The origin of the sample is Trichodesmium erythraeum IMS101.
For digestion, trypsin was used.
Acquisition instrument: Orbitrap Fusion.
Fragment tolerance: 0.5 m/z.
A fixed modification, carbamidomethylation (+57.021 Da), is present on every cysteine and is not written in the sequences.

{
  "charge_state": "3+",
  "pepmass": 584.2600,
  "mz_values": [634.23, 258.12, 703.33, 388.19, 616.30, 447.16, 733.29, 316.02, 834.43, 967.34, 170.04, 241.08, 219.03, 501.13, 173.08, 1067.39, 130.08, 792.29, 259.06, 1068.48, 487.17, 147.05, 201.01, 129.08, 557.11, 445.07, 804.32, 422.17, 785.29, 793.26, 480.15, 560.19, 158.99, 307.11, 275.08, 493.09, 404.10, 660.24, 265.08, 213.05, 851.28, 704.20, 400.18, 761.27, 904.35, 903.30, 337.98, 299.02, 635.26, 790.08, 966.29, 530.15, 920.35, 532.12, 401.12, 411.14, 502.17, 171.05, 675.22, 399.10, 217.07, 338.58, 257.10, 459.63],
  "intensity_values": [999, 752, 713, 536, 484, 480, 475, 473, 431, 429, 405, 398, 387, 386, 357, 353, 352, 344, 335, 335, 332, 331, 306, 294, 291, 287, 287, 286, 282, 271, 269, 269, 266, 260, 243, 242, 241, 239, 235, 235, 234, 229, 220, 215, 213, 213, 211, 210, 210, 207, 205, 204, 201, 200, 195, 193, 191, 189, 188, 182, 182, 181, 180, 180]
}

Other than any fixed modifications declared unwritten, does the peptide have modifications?
No.

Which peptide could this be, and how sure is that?
WEEEEEDTSEVIQK [secure, 99%]

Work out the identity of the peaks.
y2-17: 258.12
y6: 703.33
y3: 388.19
y5: 616.30
b2: 316.02
y4: 487.17
y1: 147.05
y1-18: 129.08
b3: 445.07
y7: 804.32
Imm-W: 158.99
y2: 275.08
y6 isotope: 704.20
a5: 675.22
y2-18: 257.10

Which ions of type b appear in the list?
b2 and b3.

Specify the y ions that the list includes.
y1, y2, y3, y4, y5, y6 and y7.

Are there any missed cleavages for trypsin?
None present.

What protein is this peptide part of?
Translation initiation factor IF-2 (infB, Q10XM3), residues 368 to 381.